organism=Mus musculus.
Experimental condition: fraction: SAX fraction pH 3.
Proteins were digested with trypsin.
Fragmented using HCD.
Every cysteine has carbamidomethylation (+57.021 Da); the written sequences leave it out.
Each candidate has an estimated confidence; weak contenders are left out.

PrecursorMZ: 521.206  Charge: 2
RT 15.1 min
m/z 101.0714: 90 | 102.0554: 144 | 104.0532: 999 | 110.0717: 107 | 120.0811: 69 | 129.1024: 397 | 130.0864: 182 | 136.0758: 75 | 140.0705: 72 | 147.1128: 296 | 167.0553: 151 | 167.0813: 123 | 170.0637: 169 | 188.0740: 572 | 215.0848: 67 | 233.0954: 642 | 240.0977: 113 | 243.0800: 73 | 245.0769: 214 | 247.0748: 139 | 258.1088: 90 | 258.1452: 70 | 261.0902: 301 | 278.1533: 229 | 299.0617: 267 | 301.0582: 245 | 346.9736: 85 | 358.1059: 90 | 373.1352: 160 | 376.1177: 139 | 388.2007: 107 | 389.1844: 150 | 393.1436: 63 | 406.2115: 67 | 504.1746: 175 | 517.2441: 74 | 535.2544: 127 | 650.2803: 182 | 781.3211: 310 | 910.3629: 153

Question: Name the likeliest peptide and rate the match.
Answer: MEMDEQMK (99%)

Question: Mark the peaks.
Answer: 147.1128 is y1, 278.1533 is y2, 406.2115 is y3, 535.2544 is y4, 650.2803 is y5, 781.3211 is y6, 910.3629 is y7, 261.0902 is b2, 129.1024 is y1-H2O, 130.0864 is y1-NH3, 388.2007 is y3-H2O, 389.1844 is y3-NH3, 517.2441 is y4-H2O, 243.0800 is b2-H2O, 233.0954 is a2, 240.0977 is int(EQ-H2O), 245.0769 is int(DE), 247.0748 is int(MD), 258.1088 is int(EQ), 358.1059 is int(EMD-H2O), 373.1352 is int(DEQ), 376.1177 is int(EMD), 504.1746 is int(MDEQ), 101.0714 is imm(Q), 102.0554 is imm(E), 104.0532 is imm(M)